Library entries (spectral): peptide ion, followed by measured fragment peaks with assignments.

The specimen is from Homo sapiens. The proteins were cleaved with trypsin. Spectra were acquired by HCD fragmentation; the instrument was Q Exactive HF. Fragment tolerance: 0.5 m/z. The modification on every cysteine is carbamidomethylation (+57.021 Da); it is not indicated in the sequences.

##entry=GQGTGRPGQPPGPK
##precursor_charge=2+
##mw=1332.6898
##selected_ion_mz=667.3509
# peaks
129.13 [22] (y1-H2O)
147.16 [9] (y1)
149.09 [8]
169.05 [16] (b2-NH3)
186.14 [18] (b2)
221.11 [7]
225.11 [7] (b3-H2O)
226.14 [17] (b3-NH3)
244.17 [32] (y2)
252.16 [16]
283.25 [11] (y3-H2O)
285.09 [13]
301.31 [13] (y3)
341.11 [21]
355.14 [12]
359.00 [30]
367.29 [13]
398.27 [39] (y4)
402.73 [6]
412.00 [7]
429.05 [7]
460.31 [7]
469.23 [7]
477.28 [23] (y5-H2O)
478.22 [6]
495.29 [100] (y5)
496.32 [20] (y5 13C)
529.09 [6]
537.48 [7]
539.14 [6]
546.18 [8]
557.28 [29] (b6)
574.75 [16]
588.57 [8]
592.47 [6]
593.42 [7]
601.61 [8]
603.28 [14]
605.88 [12]
614.82 [13]
636.60 [13]
638.52 [10]
644.51 [7]
645.62 [8]
649.56 [11]
650.31 [14]
654.45 [15] (b7)
658.94 [23]
711.32 [8] (b8)
728.39 [9]
777.45 [31] (y8)
778.43 [10] (y8 13C)
811.45 [56] (a9)
812.37 [15]
822.48 [10] (b9-NH3)
839.49 [100] (b9)
840.51 [27] (b9 13C)
936.42 [9] (b10)
990.56 [10] (y10)
1062.50 [18]
1090.60 [41] (b12)
1091.65 [17] (y11)
1148.67 [21] (y12)
1149.65 [8] (y12 13C)
//
Confidence: 0.99

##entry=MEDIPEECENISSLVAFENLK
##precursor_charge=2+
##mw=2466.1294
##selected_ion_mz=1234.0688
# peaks
129.12 [19] (y1-H2O)
136.12 [15]
138.06 [14]
147.12 [11] (y1)
186.09 [11]
199.15 [13]
200.22 [13]
201.12 [24]
212.18 [10]
219.12 [13]
226.05 [11]
227.16 [25]
228.07 [16]
232.10 [9]
233.10 [21] (a2)
244.24 [12]
245.27 [13]
261.12 [34] (b2)
322.99 [9]
328.13 [11]
340.07 [9]
356.14 [36] (y3-H2O)
357.24 [21]
358.21 [14]
359.21 [13]
374.19 [21] (y3)
376.11 [100] (b3)
377.17 [13] (b3 13C)
404.09 [12]
419.25 [13]
425.07 [10]
440.20 [10]
461.21 [20] (a4)
473.21 [11]
486.33 [9]
488.14 [13]
503.34 [21] (y4)
516.21 [17]
517.20 [10]
536.17 [11]
558.28 [10] (a5)
571.40 [17]
645.35 [18]
650.28 [21] (y5)
721.37 [25] (y6)
722.31 [12] (y6 13C)
742.23 [9]
759.25 [27]
760.32 [9]
820.49 [19] (y7)
844.38 [16] (b7)
854.45 [10]
872.49 [18]
873.35 [10]
933.50 [15] (y8)
941.67 [9] (y16²⁺)
977.48 [9]
1020.58 [20] (y9)
1021.70 [10] (y9 13C)
1029.92 [11]
1107.60 [23] (y10)
1108.57 [19] (y10 13C)
1182.41 [11]
1258.26 [15]
//
Confidence: 0.99

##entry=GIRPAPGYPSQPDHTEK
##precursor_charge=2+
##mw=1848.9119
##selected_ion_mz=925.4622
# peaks
129.12 [22] (y1-H2O)
136.20 [10] (immonium Y)
147.15 [13] (y1)
175.19 [11]
195.19 [11]
239.09 [14]
244.25 [12]
253.24 [9]
313.25 [18]
318.13 [12]
327.23 [30] (b3)
332.14 [12]
340.17 [11]
350.24 [10]
377.09 [18] (y3)
382.11 [10]
388.96 [10]
404.00 [9]
407.36 [16]
415.22 [11]
433.13 [17]
444.26 [10]
451.28 [14]
467.28 [15] (a5)
469.14 [10]
495.41 [11] (b5)
496.23 [14] (y4-H2O)
514.23 [24] (y4)
525.25 [13]
533.32 [11]
534.62 [9]
580.43 [10]
597.28 [13]
611.78 [13]
634.29 [12]
638.32 [10]
649.39 [18] (b7)
666.35 [10]
708.32 [13] (y6-H2O)
726.34 [20] (y6)
737.44 [10]
779.46 [14]
784.49 [44]
785.40 [11]
795.48 [10] (b8-NH3)
797.33 [30]
812.52 [60] (b8)
830.30 [11]
841.08 [10]
843.58 [10]
861.41 [38]
907.36 [28]
968.55 [13] (a10)
996.50 [14] (b10)
1013.71 [17]
1020.41 [13]
1096.67 [71]
1097.52 [13]
1124.52 [59] (b11)
1185.95 [10]
1264.76 [19]
1265.70 [10]
1336.71 [100] (b13)
1337.79 [22] (b13 13C)
//
Confidence: 0.99

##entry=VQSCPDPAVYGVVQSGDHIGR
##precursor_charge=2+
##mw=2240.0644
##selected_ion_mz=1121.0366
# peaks
129.12 [8]
133.10 [8]
141.10 [10]
169.04 [25]
175.14 [11] (y1)
198.12 [8]
211.15 [16] (b2-NH3)
213.15 [25]
220.01 [9]
228.18 [54] (b2)
232.19 [17] (y2)
248.15 [22]
268.12 [24]
272.18 [13]
294.27 [10]
297.14 [16] (b3-H2O)
310.02 [10]
314.16 [10]
315.12 [16] (b3)
341.12 [14]
345.23 [13] (y3)
353.23 [8]
357.25 [15]
373.20 [17]
376.23 [8]
381.20 [48]
444.20 [14]
452.34 [10]
480.24 [11]
481.65 [9]
482.26 [100] (y4)
483.26 [25] (y4 13C)
488.34 [10]
489.24 [8]
510.15 [8]
563.31 [8]
570.18 [9]
587.44 [8]
596.23 [8]
597.26 [15] (y5)
609.27 [12]
640.39 [13]
683.22 [9]
709.34 [9]
719.38 [10]
737.44 [89]
741.40 [22] (y7)
765.37 [11]
852.43 [12] (y8-NH3)
869.40 [19] (y8)
968.57 [38] (y9)
969.48 [11] (y9 13C)
1057.38 [22]
1103.55 [8]
1124.57 [54] (y11)
1125.61 [25] (y11 13C)
1270.57 [10] (y12-NH3)
1287.64 [59] (y12)
1288.63 [38] (y12 13C)
1289.69 [9]
1386.69 [27] (y13)
1387.69 [14] (y13 13C)
1554.81 [30] (y15)
1555.88 [22] (y15 13C)
//
Confidence: 0.99

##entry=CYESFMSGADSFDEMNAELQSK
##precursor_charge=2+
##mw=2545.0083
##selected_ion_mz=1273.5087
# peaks
129.21 [15]
133.02 [13] (a1)
136.17 [23] (immonium Y)
184.97 [15]
199.19 [12]
201.17 [18]
207.25 [14]
217.10 [11] (y2-NH3)
227.06 [11]
234.13 [25] (y2)
235.07 [13]
251.16 [15]
279.16 [15]
296.21 [100] (a2)
297.13 [12]
307.17 [11]
309.32 [12]
315.23 [15]
324.08 [45] (b2)
342.05 [14]
344.22 [18] (y3-H2O)
345.10 [17]
346.08 [14]
354.32 [10]
355.20 [12]
358.06 [11]
362.12 [34] (y3)
398.20 [17]
411.23 [13]
426.09 [12]
428.19 [14]
429.34 [13]
441.15 [11]
453.10 [37] (b3)
457.07 [11]
460.29 [11]
475.27 [30] (y4)
476.17 [12] (y4 13C)
482.29 [11]
504.24 [11]
522.21 [25] (b4-H2O)
540.21 [11] (b4)
541.24 [17]
546.22 [11]
555.08 [18]
572.33 [12]
581.46 [13]
604.45 [15] (y5)
620.25 [11]
675.34 [19] (y6)
682.07 [16]
707.24 [13]
744.46 [10]
762.32 [13]
789.33 [11] (y7)
793.34 [13]
796.48 [11]
836.26 [20]
875.09 [11]
920.44 [14] (y8)
1117.70 [24]
1125.58 [11]
1265.09 [11]
1398.58 [11] (y12)
//
Confidence: 0.99